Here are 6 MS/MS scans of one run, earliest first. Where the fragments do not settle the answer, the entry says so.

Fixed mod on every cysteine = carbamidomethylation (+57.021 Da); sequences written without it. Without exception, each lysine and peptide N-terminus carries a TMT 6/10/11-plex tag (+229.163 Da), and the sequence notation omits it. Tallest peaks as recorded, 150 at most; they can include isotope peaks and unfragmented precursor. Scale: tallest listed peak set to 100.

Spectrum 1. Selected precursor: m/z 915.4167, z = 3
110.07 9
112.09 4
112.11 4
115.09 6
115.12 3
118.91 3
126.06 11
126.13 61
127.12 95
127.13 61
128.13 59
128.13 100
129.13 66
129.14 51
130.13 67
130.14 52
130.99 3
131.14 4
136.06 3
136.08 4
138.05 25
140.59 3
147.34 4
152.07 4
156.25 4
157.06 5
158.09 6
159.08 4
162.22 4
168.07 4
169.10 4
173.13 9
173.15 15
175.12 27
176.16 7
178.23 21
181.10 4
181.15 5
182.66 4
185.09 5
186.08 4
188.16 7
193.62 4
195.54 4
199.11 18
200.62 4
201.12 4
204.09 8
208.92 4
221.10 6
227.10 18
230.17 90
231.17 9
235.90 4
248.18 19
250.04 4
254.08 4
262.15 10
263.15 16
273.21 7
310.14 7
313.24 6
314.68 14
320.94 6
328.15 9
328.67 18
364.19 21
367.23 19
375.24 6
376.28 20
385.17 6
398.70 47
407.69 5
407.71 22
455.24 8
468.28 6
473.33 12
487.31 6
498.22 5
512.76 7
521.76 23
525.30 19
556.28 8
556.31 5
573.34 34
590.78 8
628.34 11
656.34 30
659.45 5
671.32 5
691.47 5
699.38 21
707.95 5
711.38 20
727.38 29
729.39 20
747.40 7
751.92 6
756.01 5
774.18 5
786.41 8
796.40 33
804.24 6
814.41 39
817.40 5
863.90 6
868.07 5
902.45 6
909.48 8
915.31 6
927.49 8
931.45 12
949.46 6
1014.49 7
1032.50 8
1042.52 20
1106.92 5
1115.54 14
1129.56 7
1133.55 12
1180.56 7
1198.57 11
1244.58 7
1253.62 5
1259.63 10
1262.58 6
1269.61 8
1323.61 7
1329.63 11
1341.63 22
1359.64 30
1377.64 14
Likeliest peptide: HTGMASIDSSAPETTSDSS(ph)PTLSR (prob. 55%) or HTGMASIDSSAPETTS(ph)DSSPTLSR (prob. 15%) or HTGMASIDSSAPETTSDS(ph)SPTLSR (prob. 10%) or HTGMASIDSSAPETT(ph)SDSSPTLSR (prob. 10%)
Positional isomers that this scan does not fully resolve.
Species: Mus musculus | Measured neutral mass: 2743.228 Da
Interpreted peaks under the best match: y1 at 175.12 | y2 at 262.15 | y3 at 375.24 | y5 at 573.34 | b1 at 367.23 | b2 at 468.28 | b3 at 525.30 | b3++ at 263.15 | b4 at 656.34 | b4++ at 328.67 | b5 at 727.38 | b5++ at 364.19 | b6 at 814.41 | b6++ at 407.71 | b7 at 927.49 | b8 at 1042.52 | b8++ at 521.76 | b9 at 1129.56 | y1-NH3 at 158.09 | y5-NH3 at 556.31 | y7-H3PO4 at 729.39 | y9-H3PO4 at 931.45 | y10-H3PO4 at 1032.50 | y11-H3PO4 at 1133.55 | y12-H3PO4 at 1262.58 | y13-H3PO4 at 1359.64 | b6-H2O at 796.40 | b6-H2O++ at 398.70 | b7-H2O at 909.48 | b7-H2O++ at 455.24 | b8-H2O++ at 512.76 | b9-H2O++ at 556.28 | b10-H2O at 1198.57 | b11-H2O at 1269.61 | a4 at 628.34 | a5 at 699.38 | a6 at 786.41 | int. TG at 159.08 | int. AP at 169.10 | int. SI-CO at 173.13 | int. PT-H2O at 181.10 | int. PT at 199.11 | int. SI at 201.12 | int. PE at 227.10 | int. PET-H2O at 310.14 | int. PET at 328.15 | int. SAPE at 385.17 | imm H at 110.07 | imm R-NH3 at 112.09 | intact tag at 230.17 | tag reporter at 126.13 | tag reporter at 127.12 | tag reporter at 127.13 | tag reporter at 128.13 | tag reporter at 128.13 | tag reporter at 129.13 | tag reporter at 129.14 | tag reporter at 130.13 | tag reporter at 130.14 | tag reporter at 131.14 | intact tag isotope at 231.17

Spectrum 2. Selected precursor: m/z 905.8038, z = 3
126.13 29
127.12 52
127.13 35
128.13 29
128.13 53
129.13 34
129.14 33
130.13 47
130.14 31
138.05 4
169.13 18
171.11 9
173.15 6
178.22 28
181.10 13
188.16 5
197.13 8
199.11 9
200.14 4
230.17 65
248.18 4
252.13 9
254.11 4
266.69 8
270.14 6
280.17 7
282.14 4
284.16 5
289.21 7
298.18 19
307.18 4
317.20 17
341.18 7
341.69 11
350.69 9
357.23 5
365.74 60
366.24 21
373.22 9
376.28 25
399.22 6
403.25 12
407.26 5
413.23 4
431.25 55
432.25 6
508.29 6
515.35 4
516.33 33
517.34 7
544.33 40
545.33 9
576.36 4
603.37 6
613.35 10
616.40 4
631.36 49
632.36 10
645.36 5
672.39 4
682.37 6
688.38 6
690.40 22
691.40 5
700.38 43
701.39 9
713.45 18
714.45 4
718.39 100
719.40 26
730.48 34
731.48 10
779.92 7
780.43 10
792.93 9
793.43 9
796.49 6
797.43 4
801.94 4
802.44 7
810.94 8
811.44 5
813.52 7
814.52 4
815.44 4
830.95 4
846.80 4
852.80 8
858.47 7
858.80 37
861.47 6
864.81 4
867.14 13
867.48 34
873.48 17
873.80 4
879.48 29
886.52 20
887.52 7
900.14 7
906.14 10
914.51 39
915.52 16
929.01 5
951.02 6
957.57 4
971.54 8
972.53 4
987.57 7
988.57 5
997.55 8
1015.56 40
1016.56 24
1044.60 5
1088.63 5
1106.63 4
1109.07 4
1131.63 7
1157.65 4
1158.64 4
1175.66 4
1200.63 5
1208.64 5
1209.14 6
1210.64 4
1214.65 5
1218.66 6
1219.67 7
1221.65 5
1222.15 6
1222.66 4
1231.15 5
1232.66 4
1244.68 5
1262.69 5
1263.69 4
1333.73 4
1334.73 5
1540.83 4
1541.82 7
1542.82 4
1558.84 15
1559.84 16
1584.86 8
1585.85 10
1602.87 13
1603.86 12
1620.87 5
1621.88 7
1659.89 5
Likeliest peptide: SNISSPVTPTAASSSSTT(ph)PTRK (prob. 95%)
Measured neutral mass: 2714.390 Da | Order taken from the database: P9-T18, P19-T20
Interpreted peaks: y1 at 376.28 | y2++ at 266.69 | y4 at 730.48 | y4++ at 365.74 | b1 at 317.20 | b2 at 431.25 | b3 at 544.33 | b4 at 631.36 | b5 at 718.39 | b6 at 815.44 | b7 at 914.51 | b8 at 1015.56 | y2-NH3 at 515.35 | y3-NH3 at 616.40 | y4-NH3 at 713.45 | y4-NH3++ at 357.23 | y5-H3PO4 at 813.52 | y5-H3PO4++ at 407.26 | y8-H3PO4 at 1088.63 | y9-H3PO4 at 1175.66 | y10-H3PO4 at 1262.69 | y11-H3PO4 at 1333.73 | y14-H3PO4 at 1602.87 | y14-H3PO4++ at 801.94 | b2-H2O at 413.23 | b4-H2O at 613.35 | b5-H2O at 700.38 | b6-H2O at 797.43 | b8-H2O at 997.55 | a1 at 289.21 | a2 at 403.25 | a3 at 516.33 | a4 at 603.37 | a5 at 690.40 | a7 at 886.52 | a8 at 987.57 | prec-NH3+++ at 900.14 | int. PV-CO at 169.13 | int. TP-CO at 171.11 | int. TP-H2O at 181.10 | int. PV at 197.13 | int. TP at 199.11 | int. PTA-H2O at 252.13 | int. PTA at 270.14 | int. PVT-H2O at 280.17 | int. SPV at 284.16 | int. PVT at 298.18 | int. PTAA at 341.18 | int. VTPT at 399.22 | intact tag at 230.17 | tag reporter at 126.13 | tag reporter at 127.12 | tag reporter at 127.13 | tag reporter at 128.13 | tag reporter at 128.13 | tag reporter at 129.13 | tag reporter at 129.14 | tag reporter at 130.13 | tag reporter at 130.14 | y4++ isotope at 366.24 | b2 isotope at 432.25 | a3 isotope at 517.34 | b3 isotope at 545.33 | b4 isotope at 632.36 | a5 isotope at 691.40 | b5-H2O isotope at 701.39 | y4-NH3 isotope at 714.45 | b5 isotope at 719.40 | y4 isotope at 731.48 | y14-H3PO4++ isotope at 802.44 | y5-H3PO4 isotope at 814.52 | a7 isotope at 887.52 | b7 isotope at 915.52 | a8 isotope at 988.57 | b8 isotope at 1016.56 | y10-H3PO4 isotope at 1263.69 | y11-H3PO4 isotope at 1334.73 | y14-H3PO4 isotope at 1603.86

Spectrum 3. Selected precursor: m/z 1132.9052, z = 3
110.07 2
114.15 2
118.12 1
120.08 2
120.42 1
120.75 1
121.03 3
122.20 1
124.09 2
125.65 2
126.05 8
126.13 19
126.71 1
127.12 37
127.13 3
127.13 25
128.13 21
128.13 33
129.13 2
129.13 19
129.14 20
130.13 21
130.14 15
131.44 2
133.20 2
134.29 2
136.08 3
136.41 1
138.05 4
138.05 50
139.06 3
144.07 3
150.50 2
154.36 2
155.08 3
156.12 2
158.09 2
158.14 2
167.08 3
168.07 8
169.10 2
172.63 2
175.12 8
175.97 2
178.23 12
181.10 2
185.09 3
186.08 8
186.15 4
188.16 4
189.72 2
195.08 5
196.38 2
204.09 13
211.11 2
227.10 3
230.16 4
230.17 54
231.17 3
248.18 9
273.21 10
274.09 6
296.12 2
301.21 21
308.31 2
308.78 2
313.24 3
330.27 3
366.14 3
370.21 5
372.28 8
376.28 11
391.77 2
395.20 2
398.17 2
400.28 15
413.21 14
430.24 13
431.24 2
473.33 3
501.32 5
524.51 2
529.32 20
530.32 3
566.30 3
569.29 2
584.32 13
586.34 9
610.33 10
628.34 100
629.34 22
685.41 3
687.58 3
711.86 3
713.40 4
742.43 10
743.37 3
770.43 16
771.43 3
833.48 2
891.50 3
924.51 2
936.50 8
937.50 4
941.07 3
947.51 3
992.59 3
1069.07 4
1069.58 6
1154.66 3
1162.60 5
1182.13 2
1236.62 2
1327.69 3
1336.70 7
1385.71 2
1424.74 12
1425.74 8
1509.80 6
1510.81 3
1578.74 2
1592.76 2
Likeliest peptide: AVEGPSPS(ph)PEPEEKPAESLAIDPTPGTR (prob. 98%)
Species: Mus musculus | Measured neutral mass: 3395.694 Da | Order taken from the database: P5-S6, P7-S8, P9-E10, P11-E13, A16-I21, P23-T24, P25-T27
Interpreted peaks: y1 at 175.12 | y4 at 430.24 | y6 at 628.34 | y7 at 743.37 | y13 at 1327.69 | y14 at 1424.74 | y15++ at 891.50 | y18++ at 1069.07 | y20++ at 1182.13 | b1 at 301.21 | b2 at 400.28 | b3 at 529.32 | b4 at 586.34 | b6 at 770.43 | y1-NH3 at 158.09 | y4-NH3 at 413.21 | y6-H2O at 610.33 | y16-NH3++ at 947.51 | y25-H3PO4++ at 1385.71 | b8-H3PO4 at 936.50 | b10-H3PO4 at 1162.60 | a1 at 273.21 | a2 at 372.28 | a3 at 501.32 | a6 at 742.43 | int. GP at 155.08 | int. PS-H2O at 167.08 | int. PA at 169.10 | int. PS at 185.09 | int. PE at 227.10 | int. PAESLA at 569.29 | int. PEEK at 713.40 | intact tag at 230.17 | tag reporter at 126.13 | tag reporter at 127.12 | tag reporter at 127.13 | tag reporter at 127.13 | tag reporter at 128.13 | tag reporter at 128.13 | tag reporter at 129.13 | tag reporter at 129.13 | tag reporter at 129.14 | tag reporter at 130.13 | tag reporter at 130.14 | intact tag isotope at 231.17 | y4 isotope at 431.24 | b3 isotope at 530.32 | y6 isotope at 629.34 | b6 isotope at 771.43 | b8-H3PO4 isotope at 937.50 | y18++ isotope at 1069.58 | y14 isotope at 1425.74

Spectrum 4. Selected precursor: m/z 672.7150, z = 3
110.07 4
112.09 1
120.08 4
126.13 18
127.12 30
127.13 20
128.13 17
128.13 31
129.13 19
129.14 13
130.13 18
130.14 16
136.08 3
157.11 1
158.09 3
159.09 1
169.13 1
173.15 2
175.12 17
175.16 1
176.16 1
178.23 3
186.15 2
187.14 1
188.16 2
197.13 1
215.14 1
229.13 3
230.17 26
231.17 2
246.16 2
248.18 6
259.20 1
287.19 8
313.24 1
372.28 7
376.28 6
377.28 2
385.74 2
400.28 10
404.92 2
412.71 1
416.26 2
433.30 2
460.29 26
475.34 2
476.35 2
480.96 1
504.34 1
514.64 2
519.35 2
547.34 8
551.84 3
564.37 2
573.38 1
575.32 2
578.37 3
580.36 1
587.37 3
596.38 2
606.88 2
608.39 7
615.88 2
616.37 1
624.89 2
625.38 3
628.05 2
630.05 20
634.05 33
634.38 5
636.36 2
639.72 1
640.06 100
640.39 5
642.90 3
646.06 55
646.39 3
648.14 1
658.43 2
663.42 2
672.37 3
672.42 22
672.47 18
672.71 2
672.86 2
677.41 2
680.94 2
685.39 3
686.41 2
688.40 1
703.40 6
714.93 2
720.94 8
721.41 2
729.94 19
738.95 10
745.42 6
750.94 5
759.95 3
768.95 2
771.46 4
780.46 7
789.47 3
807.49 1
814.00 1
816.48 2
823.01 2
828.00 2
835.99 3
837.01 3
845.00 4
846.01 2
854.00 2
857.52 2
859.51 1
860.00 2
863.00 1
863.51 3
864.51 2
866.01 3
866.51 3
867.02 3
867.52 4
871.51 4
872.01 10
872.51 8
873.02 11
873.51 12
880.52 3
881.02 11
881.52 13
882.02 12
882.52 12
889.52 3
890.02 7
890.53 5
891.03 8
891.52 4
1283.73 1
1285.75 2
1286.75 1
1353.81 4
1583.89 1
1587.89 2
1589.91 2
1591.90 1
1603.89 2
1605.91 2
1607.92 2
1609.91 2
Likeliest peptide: GIFSS(ph)LKGLDTLAR (prob. 99%)
Species: Mus musculus | Measured neutral mass: 2015.123 Da | Order taken from the database: T11-L12
Interpreted peaks: y1 at 175.12 | y2 at 246.16 | y4 at 460.29 | y5 at 575.32 | y6 at 688.40 | y7 at 745.42 | y8++ at 551.84 | y9++ at 608.39 | b1 at 287.19 | b2 at 400.28 | b3 at 547.34 | b4 at 634.38 | b7++ at 636.36 | b9++ at 721.41 | y1-H2O at 157.11 | y1-NH3 at 158.09 | y2-NH3 at 229.13 | y10-H3PO4++ at 642.90 | y11-H3PO4++ at 686.41 | y12-H3PO4++ at 759.95 | b4-H2O at 616.37 | b5-H3PO4 at 703.40 | b6-H3PO4 at 816.48 | b7-H3PO4++ at 587.37 | b8-H3PO4++ at 615.88 | b10-H3PO4++ at 729.94 | b11-H3PO4++ at 780.46 | a1 at 259.20 | a2 at 372.28 | a3 at 519.35 | prec-H3PO4+++ at 640.06 | prec+++ at 672.71 | int. TL-CO at 187.14 | int. TL-H2O at 197.13 | int. TL at 215.14 | imm R-NH3 at 112.09 | imm F at 120.08 | intact tag at 230.17 | tag reporter at 126.13 | tag reporter at 127.12 | tag reporter at 127.13 | tag reporter at 128.13 | tag reporter at 128.13 | tag reporter at 129.13 | tag reporter at 129.14 | tag reporter at 130.13 | tag reporter at 130.14 | intact tag isotope at 231.17 | prec-H3PO4+++ isotope at 640.39

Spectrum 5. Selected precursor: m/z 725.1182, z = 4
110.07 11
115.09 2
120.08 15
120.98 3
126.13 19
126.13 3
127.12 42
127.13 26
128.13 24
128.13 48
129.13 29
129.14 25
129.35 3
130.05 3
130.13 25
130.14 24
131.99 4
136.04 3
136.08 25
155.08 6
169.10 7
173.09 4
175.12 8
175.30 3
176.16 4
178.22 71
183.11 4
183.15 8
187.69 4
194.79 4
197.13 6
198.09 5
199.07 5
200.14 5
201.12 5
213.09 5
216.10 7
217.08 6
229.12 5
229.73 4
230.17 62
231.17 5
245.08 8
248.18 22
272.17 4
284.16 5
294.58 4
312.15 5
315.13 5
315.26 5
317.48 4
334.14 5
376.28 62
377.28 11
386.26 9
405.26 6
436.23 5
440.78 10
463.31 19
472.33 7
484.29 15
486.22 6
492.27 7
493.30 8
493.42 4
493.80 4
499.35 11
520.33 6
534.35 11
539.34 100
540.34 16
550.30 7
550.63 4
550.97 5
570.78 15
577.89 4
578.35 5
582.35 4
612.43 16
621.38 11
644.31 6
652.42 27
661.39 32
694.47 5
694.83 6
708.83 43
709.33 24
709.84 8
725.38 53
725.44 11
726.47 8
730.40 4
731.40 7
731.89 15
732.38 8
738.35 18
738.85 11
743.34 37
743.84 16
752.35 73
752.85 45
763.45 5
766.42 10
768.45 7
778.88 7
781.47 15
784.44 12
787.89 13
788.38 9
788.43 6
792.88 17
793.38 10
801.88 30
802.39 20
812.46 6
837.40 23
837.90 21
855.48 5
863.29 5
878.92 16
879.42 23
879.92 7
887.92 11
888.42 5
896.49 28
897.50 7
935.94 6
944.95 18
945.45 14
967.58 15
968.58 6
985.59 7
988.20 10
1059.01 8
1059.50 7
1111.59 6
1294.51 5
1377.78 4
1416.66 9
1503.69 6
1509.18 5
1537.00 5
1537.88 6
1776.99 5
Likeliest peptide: FDRFNACFESVATNIDEIYK (prob. 99%)
Species: Mus musculus | Measured neutral mass: 2896.444 Da | Order taken from the database: F1-D2, R3-C7
Interpreted peaks: y1 at 376.28 | y2 at 539.34 | y3 at 652.42 | y4 at 781.47 | y5 at 896.49 | b2 at 492.27 | b7++ at 570.78 | b8++ at 644.31 | b9 at 1416.66 | b9++ at 708.83 | b10 at 1503.69 | b10++ at 752.35 | b11++ at 801.88 | b12++ at 837.40 | b13++ at 887.92 | b14++ at 944.95 | b16++ at 1059.01 | y4-H2O at 763.45 | b10-H2O++ at 743.34 | b11-H2O++ at 792.88 | b13-H2O++ at 878.92 | b14-H2O++ at 935.94 | int. AT-H2O at 155.08 | int. AT at 173.09 | int. TN-H2O at 198.09 | int. ES-H2O at 199.07 | int. ID-CO at 201.12 | int. TN at 216.10 | int. ES at 217.08 | int. ID at 229.12 | int. DE at 245.08 | imm F at 120.08 | imm Y at 136.08 | intact tag at 230.17 | tag reporter at 126.13 | tag reporter at 126.13 | tag reporter at 127.12 | tag reporter at 127.13 | tag reporter at 128.13 | tag reporter at 128.13 | tag reporter at 129.13 | tag reporter at 129.14 | tag reporter at 130.13 | tag reporter at 130.14 | intact tag isotope at 231.17 | y1 isotope at 377.28 | y2 isotope at 540.34 | b9++ isotope at 709.33 | b9++ 2nd isotope at 709.84 | b10-H2O++ isotope at 743.84 | b10++ isotope at 752.85 | b11-H2O++ isotope at 793.38 | b11++ isotope at 802.39 | b12++ isotope at 837.90 | b13-H2O++ isotope at 879.42 | b13-H2O++ 2nd isotope at 879.92 | b13++ isotope at 888.42 | y5 isotope at 897.50 | b14++ isotope at 945.45 | b16++ isotope at 1059.50

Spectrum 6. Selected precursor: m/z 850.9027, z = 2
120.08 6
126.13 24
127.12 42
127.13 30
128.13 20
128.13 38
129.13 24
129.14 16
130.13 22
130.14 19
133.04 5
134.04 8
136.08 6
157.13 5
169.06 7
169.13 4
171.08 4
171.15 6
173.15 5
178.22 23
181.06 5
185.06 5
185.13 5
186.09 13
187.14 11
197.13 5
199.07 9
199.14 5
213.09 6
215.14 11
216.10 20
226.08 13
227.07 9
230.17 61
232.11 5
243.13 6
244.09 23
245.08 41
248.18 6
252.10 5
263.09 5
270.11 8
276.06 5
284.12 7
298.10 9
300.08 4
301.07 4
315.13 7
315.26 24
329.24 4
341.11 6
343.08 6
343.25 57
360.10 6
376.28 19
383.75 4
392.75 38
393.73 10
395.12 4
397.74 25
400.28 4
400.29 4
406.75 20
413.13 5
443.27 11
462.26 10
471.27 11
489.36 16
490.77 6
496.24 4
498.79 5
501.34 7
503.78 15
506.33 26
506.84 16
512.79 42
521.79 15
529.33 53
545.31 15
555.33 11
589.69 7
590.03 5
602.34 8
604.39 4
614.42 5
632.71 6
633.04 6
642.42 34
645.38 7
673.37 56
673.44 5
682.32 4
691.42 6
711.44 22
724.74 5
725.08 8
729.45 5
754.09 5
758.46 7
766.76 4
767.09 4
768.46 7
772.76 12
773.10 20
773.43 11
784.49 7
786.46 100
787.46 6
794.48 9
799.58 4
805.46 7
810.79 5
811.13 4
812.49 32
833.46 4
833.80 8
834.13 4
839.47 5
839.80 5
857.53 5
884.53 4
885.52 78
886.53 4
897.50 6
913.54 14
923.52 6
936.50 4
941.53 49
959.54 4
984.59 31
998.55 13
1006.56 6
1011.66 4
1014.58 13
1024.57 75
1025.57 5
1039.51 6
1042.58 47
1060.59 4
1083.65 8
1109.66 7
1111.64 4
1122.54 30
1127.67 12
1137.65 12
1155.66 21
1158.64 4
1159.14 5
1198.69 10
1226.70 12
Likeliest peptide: IWLST(ph)ETLANED (prob. 75%) or IWLS(ph)TETLANED (prob. 20%)
Positional isomers that this scan does not fully resolve.
Species: Mus musculus | Measured neutral mass: 1699.791 Da
Interpreted peaks under the best match: y1 at 134.04 | y2 at 263.09 | b1 at 343.25 | b2 at 529.33 | b3 at 642.42 | b4 at 729.45 | b6 at 1039.51 | y2-H2O at 245.08 | y3-NH3 at 360.10 | b4-H2O at 711.44 | b5-H3PO4 at 812.49 | b6-H3PO4 at 941.53 | b7-H3PO4 at 1042.58 | b7-H2O at 1122.54 | b8-H3PO4 at 1155.66 | b9-H3PO4 at 1226.70 | a1 at 315.26 | a2 at 501.34 | a3 at 614.42 | int. ANE at 315.13 | intact tag at 230.17 | tag reporter at 126.13 | tag reporter at 127.12 | tag reporter at 127.13 | tag reporter at 128.13 | tag reporter at 128.13 | tag reporter at 129.13 | tag reporter at 129.14 | tag reporter at 130.13 | tag reporter at 130.14

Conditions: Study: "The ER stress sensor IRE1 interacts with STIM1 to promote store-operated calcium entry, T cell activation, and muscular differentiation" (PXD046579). Sample from Mus musculus. Sample conditions: strain: mouse embryonic fibroblasts; material: cells; medium: 25 mM glucose medium; extract: Fe-NTA phosphopeptide enrichment; mixed genotypes: IRE1 knockout and IRE1 knockout with IRE1-HA re-expression. Enzyme used for proteolysis: trypsin. Recorded with HCD fragmentation (instrument: Orbitrap Fusion Lumos).